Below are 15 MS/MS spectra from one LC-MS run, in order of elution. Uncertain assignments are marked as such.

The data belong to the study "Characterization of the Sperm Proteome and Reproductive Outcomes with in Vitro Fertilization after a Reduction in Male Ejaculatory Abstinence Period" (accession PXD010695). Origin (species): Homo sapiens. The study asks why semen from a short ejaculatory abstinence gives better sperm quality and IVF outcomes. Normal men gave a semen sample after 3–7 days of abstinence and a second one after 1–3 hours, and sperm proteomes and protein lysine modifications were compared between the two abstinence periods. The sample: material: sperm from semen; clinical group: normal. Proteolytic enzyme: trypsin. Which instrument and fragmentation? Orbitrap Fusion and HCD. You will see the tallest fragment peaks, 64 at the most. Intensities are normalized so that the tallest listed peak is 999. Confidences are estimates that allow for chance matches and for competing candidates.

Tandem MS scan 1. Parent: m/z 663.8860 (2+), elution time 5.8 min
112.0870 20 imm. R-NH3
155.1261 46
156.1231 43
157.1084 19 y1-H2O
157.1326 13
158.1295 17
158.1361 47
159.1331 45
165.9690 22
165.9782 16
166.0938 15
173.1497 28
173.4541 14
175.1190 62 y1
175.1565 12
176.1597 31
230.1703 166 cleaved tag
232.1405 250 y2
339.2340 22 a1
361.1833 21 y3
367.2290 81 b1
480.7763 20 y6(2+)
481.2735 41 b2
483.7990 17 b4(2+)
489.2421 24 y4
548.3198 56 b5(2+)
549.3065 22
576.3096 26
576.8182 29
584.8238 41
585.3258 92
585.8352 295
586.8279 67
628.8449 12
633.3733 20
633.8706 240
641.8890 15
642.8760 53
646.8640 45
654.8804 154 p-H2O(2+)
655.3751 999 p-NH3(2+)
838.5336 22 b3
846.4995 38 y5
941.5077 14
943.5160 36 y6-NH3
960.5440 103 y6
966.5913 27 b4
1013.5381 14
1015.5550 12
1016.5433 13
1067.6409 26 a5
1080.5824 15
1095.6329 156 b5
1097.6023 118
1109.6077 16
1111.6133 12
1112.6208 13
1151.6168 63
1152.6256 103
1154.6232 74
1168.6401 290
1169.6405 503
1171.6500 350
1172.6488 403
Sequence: (tmt)-HNK(tmt)QEGR
Chance of being right: 0.99

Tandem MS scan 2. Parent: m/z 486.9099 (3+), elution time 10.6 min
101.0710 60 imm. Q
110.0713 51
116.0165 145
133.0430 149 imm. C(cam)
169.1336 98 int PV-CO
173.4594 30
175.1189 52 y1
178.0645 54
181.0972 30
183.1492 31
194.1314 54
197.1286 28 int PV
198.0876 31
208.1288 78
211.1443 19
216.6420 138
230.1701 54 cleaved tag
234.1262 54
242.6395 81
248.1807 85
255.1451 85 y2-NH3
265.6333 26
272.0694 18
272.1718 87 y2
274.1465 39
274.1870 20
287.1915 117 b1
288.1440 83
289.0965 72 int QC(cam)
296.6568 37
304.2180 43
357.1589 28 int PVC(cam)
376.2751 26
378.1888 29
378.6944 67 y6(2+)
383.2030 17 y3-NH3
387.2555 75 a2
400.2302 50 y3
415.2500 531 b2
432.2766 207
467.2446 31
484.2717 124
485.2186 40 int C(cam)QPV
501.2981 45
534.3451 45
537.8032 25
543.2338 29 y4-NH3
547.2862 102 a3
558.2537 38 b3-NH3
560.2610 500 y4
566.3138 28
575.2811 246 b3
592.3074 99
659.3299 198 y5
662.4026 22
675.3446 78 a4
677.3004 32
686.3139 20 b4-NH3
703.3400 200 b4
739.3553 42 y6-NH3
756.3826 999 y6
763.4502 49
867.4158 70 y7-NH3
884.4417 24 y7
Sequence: (tmt)-GQC(cam)QPVC(cam)QPR
Chance of being right: 0.99

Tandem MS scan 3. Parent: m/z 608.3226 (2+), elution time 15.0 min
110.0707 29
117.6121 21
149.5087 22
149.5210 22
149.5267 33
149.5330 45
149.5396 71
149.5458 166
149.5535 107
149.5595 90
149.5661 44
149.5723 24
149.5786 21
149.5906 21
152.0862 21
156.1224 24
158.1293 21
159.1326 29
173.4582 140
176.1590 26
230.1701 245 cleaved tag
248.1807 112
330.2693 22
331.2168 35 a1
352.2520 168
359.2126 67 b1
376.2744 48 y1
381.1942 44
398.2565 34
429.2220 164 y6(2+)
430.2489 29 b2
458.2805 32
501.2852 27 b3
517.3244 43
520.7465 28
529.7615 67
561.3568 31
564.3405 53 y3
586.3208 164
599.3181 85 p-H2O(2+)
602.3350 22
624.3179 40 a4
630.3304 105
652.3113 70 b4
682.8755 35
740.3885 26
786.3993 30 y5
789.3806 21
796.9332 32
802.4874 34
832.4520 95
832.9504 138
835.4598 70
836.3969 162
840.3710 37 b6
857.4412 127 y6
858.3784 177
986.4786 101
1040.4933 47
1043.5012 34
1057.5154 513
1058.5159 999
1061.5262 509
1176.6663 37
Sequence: (tmt)-EAAEMGK(tmt) with a sodium ion in place of a proton (+21.982 Da) (unlocalised)
Chance of being right: 0.40

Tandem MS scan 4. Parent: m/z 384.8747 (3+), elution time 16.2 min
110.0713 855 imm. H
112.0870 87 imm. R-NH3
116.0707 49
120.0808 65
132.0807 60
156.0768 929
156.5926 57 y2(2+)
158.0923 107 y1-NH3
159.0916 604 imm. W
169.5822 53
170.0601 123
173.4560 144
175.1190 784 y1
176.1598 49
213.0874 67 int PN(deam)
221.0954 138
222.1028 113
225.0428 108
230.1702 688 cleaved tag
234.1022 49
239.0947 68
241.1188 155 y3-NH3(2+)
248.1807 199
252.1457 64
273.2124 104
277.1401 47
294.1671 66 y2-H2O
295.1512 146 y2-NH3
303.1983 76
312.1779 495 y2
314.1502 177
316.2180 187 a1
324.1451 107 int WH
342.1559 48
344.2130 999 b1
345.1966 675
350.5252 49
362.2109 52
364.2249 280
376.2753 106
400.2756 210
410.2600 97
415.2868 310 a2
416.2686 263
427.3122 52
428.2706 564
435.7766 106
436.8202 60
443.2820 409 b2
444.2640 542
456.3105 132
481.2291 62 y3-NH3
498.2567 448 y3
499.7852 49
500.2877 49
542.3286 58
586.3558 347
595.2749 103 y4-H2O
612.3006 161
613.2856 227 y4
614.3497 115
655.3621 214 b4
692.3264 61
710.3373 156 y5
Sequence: (tmt)-NVPN(deam)WHR
Chance of being right: 0.90
Runners-up: (tmt)-N(deam)VPNWHR 0.05
Too few site-determining ions to place the modification firmly.

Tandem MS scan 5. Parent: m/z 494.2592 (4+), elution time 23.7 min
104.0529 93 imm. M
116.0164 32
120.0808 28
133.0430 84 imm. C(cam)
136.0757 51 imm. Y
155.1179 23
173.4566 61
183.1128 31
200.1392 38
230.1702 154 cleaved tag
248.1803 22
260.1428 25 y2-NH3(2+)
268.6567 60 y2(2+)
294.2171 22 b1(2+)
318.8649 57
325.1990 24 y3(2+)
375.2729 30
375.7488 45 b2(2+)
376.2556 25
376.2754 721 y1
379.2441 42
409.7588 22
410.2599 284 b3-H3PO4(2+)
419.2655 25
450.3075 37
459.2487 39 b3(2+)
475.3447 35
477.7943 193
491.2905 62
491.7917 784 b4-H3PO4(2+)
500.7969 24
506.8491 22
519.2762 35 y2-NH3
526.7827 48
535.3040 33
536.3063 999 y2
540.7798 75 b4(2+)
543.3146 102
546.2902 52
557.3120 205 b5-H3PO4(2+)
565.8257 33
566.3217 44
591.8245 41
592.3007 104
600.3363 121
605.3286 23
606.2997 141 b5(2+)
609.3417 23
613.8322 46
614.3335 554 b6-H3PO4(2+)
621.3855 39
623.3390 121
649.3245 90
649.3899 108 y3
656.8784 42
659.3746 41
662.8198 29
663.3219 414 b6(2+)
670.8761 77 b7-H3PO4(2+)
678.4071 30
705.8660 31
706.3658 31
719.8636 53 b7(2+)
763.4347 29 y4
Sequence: (tmt)-K(tmt)YS(ph)YMNIC(cam)K(tmt)
Chance of being right: 0.99

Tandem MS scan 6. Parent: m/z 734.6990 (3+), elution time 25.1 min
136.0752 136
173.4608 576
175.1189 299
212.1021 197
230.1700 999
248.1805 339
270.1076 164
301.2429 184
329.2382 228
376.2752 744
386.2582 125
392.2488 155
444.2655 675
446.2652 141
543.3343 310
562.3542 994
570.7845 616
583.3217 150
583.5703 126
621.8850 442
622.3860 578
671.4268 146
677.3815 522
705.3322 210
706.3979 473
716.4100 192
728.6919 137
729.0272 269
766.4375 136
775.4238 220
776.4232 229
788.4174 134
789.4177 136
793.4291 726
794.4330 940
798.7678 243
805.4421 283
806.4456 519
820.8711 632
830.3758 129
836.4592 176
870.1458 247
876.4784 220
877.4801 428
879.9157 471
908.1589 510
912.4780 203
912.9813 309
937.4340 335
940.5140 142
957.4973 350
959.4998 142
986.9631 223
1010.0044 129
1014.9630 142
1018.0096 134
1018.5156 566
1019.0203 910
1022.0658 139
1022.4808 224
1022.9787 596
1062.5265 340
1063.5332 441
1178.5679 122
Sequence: not identified

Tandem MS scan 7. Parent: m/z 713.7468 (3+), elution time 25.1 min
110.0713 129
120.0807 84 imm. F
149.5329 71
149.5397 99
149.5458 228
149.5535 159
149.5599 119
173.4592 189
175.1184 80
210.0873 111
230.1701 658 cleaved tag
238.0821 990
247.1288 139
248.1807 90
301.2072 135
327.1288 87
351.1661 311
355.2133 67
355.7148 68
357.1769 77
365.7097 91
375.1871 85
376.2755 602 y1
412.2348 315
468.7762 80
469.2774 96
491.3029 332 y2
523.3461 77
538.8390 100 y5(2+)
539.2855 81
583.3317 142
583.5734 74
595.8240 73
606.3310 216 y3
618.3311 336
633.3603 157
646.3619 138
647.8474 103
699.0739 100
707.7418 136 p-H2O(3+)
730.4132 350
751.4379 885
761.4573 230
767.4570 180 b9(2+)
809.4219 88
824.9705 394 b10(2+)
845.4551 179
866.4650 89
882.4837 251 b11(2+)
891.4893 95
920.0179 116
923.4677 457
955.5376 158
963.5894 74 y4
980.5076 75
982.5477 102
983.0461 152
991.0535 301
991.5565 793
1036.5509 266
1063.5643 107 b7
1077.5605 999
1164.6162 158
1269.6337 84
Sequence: (tmt)-EEMLALFLK(tmt)DN(deam)K(tmt)
Chance of being right: 0.35

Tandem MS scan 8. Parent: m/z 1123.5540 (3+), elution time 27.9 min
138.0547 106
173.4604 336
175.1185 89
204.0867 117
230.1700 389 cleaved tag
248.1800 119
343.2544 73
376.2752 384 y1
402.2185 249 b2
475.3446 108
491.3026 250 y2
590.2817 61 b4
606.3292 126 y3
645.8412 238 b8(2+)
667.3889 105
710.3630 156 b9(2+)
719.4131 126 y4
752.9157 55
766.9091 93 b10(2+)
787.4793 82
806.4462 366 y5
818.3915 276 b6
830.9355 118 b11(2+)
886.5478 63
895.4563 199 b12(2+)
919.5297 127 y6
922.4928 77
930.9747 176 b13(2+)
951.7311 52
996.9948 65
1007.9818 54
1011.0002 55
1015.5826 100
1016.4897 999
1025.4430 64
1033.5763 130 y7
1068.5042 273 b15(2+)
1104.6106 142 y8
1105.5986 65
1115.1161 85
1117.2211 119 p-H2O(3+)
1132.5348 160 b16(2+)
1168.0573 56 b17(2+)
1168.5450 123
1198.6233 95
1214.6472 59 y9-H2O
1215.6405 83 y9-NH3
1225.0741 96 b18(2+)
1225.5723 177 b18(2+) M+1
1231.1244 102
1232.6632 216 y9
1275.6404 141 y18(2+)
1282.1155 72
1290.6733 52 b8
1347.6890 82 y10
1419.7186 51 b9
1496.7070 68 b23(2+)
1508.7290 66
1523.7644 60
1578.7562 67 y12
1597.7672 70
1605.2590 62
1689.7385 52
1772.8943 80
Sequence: (tmt)-GDGMIDK(tmt)DELQEAC(cam)DQANLSLDDK(tmt) picked at isotope +1
Chance of being right: 0.99

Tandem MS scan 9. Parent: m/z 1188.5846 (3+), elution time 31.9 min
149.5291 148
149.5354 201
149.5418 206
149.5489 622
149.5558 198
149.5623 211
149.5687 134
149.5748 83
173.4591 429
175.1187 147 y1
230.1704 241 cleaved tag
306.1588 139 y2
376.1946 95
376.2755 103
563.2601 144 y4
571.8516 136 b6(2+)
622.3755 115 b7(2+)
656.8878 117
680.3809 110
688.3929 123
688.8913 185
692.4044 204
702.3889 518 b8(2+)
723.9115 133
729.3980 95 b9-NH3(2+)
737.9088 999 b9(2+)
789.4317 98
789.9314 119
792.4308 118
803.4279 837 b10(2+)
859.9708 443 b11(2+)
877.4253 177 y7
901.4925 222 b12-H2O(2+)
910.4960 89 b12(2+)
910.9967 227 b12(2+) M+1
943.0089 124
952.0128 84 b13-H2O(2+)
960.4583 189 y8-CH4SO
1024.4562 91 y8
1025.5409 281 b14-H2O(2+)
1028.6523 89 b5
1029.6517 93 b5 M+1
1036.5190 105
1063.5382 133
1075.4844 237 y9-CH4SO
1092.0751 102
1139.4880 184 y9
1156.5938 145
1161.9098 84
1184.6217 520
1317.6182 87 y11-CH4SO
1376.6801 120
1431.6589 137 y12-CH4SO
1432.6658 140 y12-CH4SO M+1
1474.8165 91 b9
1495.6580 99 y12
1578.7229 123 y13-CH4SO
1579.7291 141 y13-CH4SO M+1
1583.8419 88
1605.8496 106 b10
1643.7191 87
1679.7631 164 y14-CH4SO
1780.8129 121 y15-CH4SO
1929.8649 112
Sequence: (tmt)-LK(tmt)EAQNTC(cam)AMLTTFNEIDM(ox)SNIQEMR picked at isotope +1
Chance of being right: 0.70
Runners-up: (tmt)-LK(tmt)EAQNTC(cam)AMLTTFN(deam)EIDM(ox)SNIQEMR 0.25
Deamidation and a 13C precursor both add about 1 Da.

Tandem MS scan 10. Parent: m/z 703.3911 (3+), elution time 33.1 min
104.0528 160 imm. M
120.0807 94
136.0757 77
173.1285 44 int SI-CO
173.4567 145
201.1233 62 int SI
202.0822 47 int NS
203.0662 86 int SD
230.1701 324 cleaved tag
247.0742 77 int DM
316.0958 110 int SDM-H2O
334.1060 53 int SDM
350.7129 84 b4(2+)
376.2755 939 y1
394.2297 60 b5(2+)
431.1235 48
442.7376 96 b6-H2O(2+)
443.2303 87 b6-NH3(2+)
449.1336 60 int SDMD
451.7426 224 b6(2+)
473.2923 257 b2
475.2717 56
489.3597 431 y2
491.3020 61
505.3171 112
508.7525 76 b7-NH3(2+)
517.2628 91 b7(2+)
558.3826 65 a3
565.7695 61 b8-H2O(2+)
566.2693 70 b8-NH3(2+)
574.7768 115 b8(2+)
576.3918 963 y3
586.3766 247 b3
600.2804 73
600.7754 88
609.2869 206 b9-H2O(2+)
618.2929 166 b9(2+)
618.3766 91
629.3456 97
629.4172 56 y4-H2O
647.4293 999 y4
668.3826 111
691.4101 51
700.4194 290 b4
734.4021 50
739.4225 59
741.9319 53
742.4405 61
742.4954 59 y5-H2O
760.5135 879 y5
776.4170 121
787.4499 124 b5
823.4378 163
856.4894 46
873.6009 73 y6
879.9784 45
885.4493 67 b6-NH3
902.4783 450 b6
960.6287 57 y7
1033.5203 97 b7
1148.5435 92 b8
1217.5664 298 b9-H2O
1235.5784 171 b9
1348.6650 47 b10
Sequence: K(tmt)DLNSDMDSILASLK(tmt)
Chance of being right: 0.85
Runners-up: (tmt)-KDLNSDMDSILASLK(tmt) 0.10
Too few site-determining ions to place the modification firmly.

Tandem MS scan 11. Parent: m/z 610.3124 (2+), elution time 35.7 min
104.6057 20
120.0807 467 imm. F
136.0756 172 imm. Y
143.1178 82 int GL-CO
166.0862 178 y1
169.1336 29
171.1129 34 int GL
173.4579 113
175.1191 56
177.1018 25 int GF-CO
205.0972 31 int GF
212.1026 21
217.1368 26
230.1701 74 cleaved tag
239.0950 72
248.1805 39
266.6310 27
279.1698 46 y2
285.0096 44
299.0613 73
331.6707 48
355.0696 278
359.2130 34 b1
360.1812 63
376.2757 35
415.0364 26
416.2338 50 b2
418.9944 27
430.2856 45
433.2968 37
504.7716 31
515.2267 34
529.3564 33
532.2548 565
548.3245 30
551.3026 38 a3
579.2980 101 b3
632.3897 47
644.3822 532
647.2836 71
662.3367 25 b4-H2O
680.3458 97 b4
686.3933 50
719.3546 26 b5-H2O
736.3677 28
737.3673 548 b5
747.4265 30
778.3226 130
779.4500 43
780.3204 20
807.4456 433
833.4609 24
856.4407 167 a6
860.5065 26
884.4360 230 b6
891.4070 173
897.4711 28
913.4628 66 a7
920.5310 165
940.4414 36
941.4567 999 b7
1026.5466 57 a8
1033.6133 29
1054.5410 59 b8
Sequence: (tmt)-EGYTGFGLF
Chance of being right: 0.99

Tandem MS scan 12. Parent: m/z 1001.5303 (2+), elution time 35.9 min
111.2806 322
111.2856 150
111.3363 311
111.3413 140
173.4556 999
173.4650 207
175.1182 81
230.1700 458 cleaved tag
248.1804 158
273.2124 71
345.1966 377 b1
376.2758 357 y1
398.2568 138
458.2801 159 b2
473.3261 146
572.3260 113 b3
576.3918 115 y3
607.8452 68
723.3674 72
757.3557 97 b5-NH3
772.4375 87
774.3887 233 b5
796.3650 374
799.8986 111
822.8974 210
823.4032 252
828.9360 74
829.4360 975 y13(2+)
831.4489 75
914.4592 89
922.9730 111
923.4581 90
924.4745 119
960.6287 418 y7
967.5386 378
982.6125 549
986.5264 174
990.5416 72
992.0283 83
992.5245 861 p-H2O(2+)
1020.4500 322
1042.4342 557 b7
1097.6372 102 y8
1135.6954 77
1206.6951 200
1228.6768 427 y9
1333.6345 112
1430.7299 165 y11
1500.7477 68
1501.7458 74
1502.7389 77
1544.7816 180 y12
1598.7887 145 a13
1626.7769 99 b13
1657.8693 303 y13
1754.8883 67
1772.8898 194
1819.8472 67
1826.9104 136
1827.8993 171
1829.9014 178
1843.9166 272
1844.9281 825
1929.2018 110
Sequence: (tmt)-DLNSDMDSILASLK(tmt), carrying a sodium ion in place of a proton (+21.982 Da) at an undetermined site
Chance of being right: 0.90

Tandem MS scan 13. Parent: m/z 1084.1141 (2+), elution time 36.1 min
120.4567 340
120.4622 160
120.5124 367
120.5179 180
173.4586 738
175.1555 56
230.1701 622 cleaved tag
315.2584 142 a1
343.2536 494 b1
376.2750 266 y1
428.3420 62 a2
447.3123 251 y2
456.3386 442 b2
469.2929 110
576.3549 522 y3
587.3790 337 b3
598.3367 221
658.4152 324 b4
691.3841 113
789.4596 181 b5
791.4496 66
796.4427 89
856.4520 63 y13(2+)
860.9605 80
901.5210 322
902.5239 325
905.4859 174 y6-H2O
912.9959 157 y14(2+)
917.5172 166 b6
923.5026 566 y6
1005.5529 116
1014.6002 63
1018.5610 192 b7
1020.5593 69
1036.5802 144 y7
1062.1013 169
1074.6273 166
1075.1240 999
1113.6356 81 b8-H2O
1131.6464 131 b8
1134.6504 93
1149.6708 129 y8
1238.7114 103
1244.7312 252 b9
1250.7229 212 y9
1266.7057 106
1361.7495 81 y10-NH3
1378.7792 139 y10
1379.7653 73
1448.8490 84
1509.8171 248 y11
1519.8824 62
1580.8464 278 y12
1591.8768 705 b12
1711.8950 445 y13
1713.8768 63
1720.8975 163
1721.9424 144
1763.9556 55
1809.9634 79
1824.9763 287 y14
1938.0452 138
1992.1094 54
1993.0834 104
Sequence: (tmt)-LIMAMQTLIPIDEAK(tmt) with a sodium ion in place of a proton (+21.982 Da) (unlocalised)
Chance of being right: 0.90

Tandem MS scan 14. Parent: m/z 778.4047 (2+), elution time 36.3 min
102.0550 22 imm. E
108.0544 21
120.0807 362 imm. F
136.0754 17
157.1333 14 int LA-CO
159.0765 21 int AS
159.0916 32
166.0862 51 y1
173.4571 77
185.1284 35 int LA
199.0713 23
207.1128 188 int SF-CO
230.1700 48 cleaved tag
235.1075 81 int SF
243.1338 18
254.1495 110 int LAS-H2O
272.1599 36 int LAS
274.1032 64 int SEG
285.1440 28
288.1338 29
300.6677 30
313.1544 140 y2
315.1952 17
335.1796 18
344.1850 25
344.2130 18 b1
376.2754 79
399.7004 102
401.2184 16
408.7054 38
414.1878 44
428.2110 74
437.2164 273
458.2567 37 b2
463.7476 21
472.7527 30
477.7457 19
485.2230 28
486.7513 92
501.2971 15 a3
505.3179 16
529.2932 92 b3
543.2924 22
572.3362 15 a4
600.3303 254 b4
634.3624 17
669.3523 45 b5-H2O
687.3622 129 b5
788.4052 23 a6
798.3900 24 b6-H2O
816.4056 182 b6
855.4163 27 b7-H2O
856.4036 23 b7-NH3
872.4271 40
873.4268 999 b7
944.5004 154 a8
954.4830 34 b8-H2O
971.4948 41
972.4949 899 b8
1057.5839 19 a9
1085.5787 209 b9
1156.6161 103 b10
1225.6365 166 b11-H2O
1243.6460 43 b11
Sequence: (tmt)-NNAASEGVLASFF
Chance of being right: 0.99

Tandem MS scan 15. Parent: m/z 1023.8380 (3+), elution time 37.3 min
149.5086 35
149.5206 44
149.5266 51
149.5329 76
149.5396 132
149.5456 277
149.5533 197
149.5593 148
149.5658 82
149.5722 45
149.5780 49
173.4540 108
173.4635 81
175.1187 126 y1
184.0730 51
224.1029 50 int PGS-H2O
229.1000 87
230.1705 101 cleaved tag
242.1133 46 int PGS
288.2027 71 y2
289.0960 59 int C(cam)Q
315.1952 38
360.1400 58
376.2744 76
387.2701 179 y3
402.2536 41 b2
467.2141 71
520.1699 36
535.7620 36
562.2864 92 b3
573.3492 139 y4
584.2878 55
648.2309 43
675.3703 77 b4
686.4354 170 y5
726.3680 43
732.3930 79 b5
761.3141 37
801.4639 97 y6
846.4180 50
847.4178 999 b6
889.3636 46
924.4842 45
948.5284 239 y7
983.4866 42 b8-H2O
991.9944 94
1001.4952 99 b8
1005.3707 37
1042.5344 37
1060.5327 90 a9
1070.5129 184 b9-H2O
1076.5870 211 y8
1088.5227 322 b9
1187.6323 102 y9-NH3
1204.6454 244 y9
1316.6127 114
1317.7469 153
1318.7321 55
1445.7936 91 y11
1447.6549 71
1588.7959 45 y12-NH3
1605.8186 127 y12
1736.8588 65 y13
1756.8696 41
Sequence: (tmt)-TAC(cam)LGDPGSPM(ox)MC(cam)QLQQFDLWVLR picked at isotope +1
Chance of being right: 0.45
Runners-up: (tmt)-TAC(cam)LGDPGSPMM(ox)C(cam)QLQQFDLWVLR picked at isotope +1 0.40
Too few site-determining ions to place the modification firmly.